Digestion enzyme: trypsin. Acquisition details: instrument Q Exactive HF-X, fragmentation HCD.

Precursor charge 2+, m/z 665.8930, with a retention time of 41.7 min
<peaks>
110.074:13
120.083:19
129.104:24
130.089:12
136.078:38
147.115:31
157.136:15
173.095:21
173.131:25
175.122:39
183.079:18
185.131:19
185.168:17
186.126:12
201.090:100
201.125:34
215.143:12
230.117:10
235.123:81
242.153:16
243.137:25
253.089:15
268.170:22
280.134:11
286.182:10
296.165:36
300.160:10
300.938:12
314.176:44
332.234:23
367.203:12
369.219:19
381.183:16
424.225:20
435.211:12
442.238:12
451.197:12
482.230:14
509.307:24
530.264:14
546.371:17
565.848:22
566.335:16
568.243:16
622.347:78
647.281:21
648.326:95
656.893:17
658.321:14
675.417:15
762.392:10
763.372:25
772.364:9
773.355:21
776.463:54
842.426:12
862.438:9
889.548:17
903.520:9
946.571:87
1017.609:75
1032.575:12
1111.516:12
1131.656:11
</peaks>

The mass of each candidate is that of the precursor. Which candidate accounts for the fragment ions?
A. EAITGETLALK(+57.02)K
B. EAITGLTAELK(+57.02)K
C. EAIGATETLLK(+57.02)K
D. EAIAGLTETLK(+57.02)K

Candidate D. Matching b and y ions: 7 for A, 7 for B, 10 for C and 12 for D.

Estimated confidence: good
Assignments:
y1-H2O 129.104
y1-NH3 130.089
y1 147.115
a2 173.095
b2-H2O 183.079
b2 201.090
int. IAG 242.153
a3 286.182
b3-H2O 296.165
b3 314.176
y2 332.234
b4-H2O 367.203
b5-H2O 424.225
b5 442.238
y9^2+ 509.307
y4 546.371
y10^2+ 565.848
prec-H2O^2+ 656.893
y5 675.417
y6 776.463
y7 889.548
y8 946.571
y9 1017.609